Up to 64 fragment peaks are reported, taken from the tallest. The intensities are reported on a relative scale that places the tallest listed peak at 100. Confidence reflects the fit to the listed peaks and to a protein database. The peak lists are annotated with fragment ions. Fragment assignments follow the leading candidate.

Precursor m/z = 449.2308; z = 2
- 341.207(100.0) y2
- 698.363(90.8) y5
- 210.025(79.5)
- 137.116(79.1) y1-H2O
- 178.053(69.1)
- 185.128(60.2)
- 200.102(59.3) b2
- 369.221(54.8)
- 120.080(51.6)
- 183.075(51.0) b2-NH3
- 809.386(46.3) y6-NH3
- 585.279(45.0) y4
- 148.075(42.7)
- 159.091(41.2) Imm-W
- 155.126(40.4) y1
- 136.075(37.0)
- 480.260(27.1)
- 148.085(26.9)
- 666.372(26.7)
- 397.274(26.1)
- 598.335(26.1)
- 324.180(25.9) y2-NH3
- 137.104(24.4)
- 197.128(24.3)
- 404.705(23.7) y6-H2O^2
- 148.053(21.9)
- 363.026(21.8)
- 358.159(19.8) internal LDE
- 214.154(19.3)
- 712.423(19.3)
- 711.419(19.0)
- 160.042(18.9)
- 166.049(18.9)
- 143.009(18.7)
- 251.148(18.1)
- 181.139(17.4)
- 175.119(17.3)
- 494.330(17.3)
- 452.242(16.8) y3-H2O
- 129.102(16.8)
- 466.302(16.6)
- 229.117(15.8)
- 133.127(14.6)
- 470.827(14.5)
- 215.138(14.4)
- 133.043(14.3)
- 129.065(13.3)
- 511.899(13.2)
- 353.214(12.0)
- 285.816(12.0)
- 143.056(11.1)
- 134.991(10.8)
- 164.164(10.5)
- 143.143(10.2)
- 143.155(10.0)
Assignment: AQLDEWK[+8.0142], 98%
Calculated monoisotopic mass: 896.4483 Da
Precursor mass error: -1.4 ppm
Intensity explained: 39%
Bond coverage: 4 of 6
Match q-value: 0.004
Residues whose order the peaks leave open: A1-Q2, D4-E5

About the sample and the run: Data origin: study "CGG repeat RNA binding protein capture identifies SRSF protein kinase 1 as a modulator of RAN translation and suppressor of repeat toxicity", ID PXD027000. This sample is of Homo sapiens origin. Recorded for this sample: strain: HEK293T; material: cells; extract: FLAG pull-down of PP7-tagged RNA. Proteins were cut into peptides with trypsin. Instrument: Orbitrap Fusion (fragmentation by HCD).